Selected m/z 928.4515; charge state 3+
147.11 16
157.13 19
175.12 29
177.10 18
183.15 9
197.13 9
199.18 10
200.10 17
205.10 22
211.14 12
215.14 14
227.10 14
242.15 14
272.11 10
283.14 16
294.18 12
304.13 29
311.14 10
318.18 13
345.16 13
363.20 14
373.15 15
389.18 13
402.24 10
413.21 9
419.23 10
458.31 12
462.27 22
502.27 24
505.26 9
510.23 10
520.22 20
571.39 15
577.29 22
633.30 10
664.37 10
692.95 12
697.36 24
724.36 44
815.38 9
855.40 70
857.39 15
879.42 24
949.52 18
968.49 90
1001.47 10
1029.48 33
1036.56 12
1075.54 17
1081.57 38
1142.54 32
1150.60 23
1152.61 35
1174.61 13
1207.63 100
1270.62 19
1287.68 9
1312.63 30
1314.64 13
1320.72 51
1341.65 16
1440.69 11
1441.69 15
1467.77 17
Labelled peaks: 175.12 = y1, 363.20 = y3, 462.27 = y4, 577.29 = y5, 724.36 = y6, 879.42 = y23^3, 205.10 = b2, 1029.48 = b9, 1270.62 = b11, 1341.65 = b12, 815.38 = b14^2, 177.10 = a2
Best match: FGGLRDGYYIQAQC[Carbamidomethyl]AVIM[Oxidation]FDVTSR, probability 99%
PTMs: carbamidomethylation on C14 and oxidation on M18
Elemental formula: C123H187N33O37S2
Protein's organism: Bos taurus
Precursor neutral mass: 2782.333 Da
Order taken from the database: G3-Y9, I10-Q11, Q13-C14, A15-M18, T22-S23

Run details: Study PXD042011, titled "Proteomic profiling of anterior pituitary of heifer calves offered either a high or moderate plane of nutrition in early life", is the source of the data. The sample is from Bos taurus. Experimental condition: material: anterior pituitary; time: 21 weeks of age. Proteolysis was carried out with trypsin. Acquired on Q Exactive HF with HCD.